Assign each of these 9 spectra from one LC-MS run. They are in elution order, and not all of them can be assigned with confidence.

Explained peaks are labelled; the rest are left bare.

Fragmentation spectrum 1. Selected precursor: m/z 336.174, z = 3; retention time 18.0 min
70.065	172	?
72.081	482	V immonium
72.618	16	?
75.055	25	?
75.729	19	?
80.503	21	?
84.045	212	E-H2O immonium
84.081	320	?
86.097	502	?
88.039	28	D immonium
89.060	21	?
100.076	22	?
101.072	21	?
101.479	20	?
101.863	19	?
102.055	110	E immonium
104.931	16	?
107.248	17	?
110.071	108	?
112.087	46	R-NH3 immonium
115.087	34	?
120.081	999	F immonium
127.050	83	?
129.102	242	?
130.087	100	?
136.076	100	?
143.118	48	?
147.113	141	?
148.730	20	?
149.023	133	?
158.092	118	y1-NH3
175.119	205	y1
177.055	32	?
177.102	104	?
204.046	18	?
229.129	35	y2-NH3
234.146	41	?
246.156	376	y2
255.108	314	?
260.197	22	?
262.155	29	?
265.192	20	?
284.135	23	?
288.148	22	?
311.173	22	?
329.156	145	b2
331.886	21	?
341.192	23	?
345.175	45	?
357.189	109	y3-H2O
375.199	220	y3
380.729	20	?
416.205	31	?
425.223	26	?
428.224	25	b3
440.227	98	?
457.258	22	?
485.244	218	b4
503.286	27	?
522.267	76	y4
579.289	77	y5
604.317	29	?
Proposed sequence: [Carbamidomethyl]-DRVGFEAR
Certainty: 55%
Next best: D[Carbamidomethyl]RVGFEAR [10%]; another sequence or form [35%]
Same sequence; the site is what is uncertain.
Observed mass: 1005.500 Da

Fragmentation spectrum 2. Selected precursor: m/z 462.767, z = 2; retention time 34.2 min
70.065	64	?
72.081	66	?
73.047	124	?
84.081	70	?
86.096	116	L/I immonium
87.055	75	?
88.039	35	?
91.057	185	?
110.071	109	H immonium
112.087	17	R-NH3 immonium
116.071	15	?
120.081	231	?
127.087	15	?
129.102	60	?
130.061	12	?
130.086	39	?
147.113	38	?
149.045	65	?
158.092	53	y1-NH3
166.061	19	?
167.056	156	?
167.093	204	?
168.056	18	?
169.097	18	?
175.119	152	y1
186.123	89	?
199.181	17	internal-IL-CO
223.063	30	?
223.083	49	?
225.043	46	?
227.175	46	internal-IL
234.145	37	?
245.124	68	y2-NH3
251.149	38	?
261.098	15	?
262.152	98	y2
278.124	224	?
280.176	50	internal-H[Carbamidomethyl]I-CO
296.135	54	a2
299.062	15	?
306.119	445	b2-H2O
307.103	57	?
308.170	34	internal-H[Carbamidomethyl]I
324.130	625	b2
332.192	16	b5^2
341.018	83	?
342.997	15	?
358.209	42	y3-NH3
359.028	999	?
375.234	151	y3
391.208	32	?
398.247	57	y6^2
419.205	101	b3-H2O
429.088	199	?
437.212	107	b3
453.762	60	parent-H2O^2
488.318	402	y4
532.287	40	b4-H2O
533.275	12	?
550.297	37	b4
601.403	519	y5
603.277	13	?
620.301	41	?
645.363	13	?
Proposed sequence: EH[Carbamidomethyl]ILLSR
Certainty: 70%
Next best: another sequence or form [30%]
Observed mass: 923.519 Da

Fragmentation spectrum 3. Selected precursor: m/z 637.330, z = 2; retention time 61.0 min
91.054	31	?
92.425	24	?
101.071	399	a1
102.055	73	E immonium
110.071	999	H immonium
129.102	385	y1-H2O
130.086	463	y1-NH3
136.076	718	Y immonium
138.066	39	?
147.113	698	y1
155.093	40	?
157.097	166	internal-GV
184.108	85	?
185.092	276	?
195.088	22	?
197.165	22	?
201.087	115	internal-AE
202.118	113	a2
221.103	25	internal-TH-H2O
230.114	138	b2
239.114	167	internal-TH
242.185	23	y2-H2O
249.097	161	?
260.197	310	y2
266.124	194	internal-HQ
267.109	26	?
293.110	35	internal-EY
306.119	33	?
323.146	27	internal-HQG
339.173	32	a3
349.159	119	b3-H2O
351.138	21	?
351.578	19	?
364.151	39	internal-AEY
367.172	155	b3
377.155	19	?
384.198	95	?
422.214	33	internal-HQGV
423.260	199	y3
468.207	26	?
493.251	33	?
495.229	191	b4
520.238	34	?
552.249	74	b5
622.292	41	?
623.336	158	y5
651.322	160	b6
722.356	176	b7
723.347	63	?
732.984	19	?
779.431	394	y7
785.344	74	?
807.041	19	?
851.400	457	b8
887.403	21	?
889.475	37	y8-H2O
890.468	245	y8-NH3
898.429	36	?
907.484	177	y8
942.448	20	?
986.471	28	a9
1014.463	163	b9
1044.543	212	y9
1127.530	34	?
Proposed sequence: [Carbamidomethyl]-ATHQGVAEYLK
Certainty: 70%
Next best: another sequence or form [30%]
Observed mass: 1272.645 Da

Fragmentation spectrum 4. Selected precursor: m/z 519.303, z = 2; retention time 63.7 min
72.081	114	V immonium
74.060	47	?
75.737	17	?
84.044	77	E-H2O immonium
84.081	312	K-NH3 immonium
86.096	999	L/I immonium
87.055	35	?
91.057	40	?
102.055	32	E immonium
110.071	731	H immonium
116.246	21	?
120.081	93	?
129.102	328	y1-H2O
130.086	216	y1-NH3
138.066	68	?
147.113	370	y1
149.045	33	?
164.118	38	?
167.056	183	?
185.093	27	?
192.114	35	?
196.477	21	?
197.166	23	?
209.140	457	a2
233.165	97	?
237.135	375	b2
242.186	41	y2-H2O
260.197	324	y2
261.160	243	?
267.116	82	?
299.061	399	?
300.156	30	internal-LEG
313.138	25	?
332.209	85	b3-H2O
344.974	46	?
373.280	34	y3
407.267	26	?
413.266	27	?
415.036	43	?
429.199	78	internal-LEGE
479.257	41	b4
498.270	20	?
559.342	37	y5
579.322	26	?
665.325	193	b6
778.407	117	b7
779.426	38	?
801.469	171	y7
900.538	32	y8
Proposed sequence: HVLEGEIIK
Certainty: 99%
Theoretical neutral mass: 1036.5917 Da
Intensity explained: 75%
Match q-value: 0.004
Taxon: Helicobacter pylori
Observed mass: 1036.591 Da

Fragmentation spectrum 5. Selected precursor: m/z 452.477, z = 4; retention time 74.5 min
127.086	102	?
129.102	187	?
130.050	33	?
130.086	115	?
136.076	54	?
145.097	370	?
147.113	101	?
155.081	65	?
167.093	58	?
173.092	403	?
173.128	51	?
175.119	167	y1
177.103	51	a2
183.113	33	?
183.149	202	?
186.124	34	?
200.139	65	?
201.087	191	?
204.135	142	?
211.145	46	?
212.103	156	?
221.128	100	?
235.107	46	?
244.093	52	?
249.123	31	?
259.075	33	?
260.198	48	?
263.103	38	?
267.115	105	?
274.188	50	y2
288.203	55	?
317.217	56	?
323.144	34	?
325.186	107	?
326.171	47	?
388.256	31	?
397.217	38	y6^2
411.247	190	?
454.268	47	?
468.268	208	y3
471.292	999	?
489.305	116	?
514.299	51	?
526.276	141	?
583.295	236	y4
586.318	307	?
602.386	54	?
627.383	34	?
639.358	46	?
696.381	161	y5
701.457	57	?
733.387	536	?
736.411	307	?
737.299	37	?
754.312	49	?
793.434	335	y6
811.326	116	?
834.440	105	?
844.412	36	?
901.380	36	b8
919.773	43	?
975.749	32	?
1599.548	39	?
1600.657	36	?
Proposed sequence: FGQHTSENIPIDH[Carbamidomethyl]VR
Certainty: 30%
Next best: FGQHTSENIPLDH[Carbamidomethyl]VR [30%]; FGQHTSENIPID[Carbamidomethyl]HVR [10%]; another sequence or form [30%]
Observed mass: 1805.879 Da

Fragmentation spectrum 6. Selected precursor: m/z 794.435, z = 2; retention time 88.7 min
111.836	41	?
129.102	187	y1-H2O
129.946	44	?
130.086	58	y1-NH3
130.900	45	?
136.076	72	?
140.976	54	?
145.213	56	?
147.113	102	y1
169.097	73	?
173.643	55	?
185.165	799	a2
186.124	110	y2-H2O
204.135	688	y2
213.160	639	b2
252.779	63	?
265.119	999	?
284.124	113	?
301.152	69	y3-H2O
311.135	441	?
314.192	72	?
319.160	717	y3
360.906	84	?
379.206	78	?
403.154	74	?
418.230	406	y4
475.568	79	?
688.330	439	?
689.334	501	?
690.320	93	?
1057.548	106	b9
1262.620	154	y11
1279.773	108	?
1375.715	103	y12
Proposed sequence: IVIDK[Carbamidomethyl]DNTTIVDGK
Certainty: 35%
Next best: IVID[Carbamidomethyl]KDNTTIVDGK [20%]; IVIDKD[Carbamidomethyl]NTTIVDGK [20%]; another sequence or form [25%]
Same sequence; the site is what is uncertain.
Observed mass: 1586.855 Da

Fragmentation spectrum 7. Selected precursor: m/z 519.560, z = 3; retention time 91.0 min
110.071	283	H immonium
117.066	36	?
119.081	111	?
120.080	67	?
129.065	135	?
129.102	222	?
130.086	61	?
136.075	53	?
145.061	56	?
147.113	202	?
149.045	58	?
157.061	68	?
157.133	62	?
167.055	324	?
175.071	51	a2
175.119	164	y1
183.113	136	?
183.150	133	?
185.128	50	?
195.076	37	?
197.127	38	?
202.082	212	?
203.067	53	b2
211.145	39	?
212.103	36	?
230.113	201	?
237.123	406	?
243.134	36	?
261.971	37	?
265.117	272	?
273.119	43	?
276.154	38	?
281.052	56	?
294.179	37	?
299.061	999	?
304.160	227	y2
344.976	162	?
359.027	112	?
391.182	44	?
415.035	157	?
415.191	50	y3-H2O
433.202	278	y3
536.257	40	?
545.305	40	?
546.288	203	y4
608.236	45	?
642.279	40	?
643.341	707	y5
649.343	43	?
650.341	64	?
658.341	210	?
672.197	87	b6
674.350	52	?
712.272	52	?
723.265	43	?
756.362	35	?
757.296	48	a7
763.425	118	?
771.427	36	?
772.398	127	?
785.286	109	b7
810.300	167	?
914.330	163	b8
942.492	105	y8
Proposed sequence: N[Deamidated]SC[Carbamidomethyl]DHGIEPLEER
Certainty: 95%
Theoretical neutral mass: 1555.6573 Da
Intensity explained: 30%
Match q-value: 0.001
Taxon: Helicobacter pylori
Observed mass: 1555.658 Da

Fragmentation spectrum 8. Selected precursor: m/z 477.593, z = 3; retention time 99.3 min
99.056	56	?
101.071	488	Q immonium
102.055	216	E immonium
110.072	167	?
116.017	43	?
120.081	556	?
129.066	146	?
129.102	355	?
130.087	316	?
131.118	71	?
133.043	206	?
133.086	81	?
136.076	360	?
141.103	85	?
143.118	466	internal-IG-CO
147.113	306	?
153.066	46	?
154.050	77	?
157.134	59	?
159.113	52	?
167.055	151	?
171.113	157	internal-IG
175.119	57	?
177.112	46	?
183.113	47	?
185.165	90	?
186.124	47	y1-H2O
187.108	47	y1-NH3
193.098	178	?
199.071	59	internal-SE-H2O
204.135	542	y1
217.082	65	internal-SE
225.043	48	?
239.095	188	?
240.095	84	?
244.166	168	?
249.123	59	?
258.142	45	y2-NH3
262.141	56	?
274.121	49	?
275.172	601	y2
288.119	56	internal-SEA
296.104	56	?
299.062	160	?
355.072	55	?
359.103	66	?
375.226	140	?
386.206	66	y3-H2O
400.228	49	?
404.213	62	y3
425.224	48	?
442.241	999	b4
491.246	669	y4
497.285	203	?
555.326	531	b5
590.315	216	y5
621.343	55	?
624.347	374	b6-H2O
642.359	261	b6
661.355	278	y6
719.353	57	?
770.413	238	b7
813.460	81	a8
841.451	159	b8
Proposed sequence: RIGDLSQAVSEAK[Carbamidomethyl]
Certainty: 45%
Next best: RIGDLSQAVSE[Carbamidomethyl]AK [5%]; another sequence or form [50%]
Same sequence; the site is what is uncertain.
Observed mass: 1429.757 Da

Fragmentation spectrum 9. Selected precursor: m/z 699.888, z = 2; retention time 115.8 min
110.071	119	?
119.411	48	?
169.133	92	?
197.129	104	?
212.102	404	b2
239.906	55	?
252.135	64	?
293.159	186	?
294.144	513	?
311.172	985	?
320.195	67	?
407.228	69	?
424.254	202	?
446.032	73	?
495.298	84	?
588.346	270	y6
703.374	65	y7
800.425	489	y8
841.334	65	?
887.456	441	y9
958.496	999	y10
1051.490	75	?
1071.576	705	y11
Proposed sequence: NPIIASPDVGGVTR at M+3
Certainty: 99%
Theoretical neutral mass: 1394.7518 Da
Intensity explained: 55%
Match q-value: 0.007
Taxon: Helicobacter pylori
Observed mass: 1397.761 Da (M+3 peak)

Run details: Recorded for this sample: organism: Helicobacter pylori. Protease: trypsin.